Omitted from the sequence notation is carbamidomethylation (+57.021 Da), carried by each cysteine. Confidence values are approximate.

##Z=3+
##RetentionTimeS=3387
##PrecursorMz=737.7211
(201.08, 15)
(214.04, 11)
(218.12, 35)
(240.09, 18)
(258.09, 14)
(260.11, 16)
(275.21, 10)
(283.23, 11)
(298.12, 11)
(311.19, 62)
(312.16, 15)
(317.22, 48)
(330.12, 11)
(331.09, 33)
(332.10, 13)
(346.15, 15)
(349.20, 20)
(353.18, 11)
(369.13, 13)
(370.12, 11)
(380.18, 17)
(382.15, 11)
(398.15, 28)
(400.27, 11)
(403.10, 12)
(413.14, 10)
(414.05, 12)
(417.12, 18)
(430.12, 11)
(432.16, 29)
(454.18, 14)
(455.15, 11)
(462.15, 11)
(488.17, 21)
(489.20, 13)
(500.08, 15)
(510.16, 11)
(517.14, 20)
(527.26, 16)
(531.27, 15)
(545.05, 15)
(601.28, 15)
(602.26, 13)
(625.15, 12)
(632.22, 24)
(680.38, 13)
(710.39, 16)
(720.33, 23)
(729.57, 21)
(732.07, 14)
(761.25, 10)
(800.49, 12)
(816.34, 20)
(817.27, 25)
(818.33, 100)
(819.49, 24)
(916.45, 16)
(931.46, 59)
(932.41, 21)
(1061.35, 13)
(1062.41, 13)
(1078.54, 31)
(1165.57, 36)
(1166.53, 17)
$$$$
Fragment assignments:
275.21 → y_2 +QK
346.15 → y_3 +A
417.12 → y_4 +A
488.17 → y_5 +A
601.28 → y_6 +I
816.34 → y_8 +SQ
218.12 → b_2 +GC
331.09 → b_3 +I
430.12 → b_4 +V
258.09 → y_2-NH3
517.14 → a_5
Peptide candidates:
1. GCIVDGPLALDNAVSQIAAAQK - 99%
Theoretical neutral mass: 2210.1365 Da; Intensity explained: 17%; Cleavages seen: 9 of 21; From protein: Probable phosphate butyryltransferase (yqiS, P54530); Position in protein: 203-224; Taxon: Bacillus subtilis; Observed mass: 2210.141 Da

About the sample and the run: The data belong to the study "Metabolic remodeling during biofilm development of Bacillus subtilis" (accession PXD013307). The biological source of the sample is Bacillus subtilis subsp. subtilis NCIB 3610 = ATCC 6051 = DSM 10. Sample conditions: strain: NCIB 3610; material: pellicle biofilm cells; time: 28 h. The proteins were cleaved with trypsin. The data were collected using HCD fragmentation. Expect fragment mass errors of up to 0.5 m/z.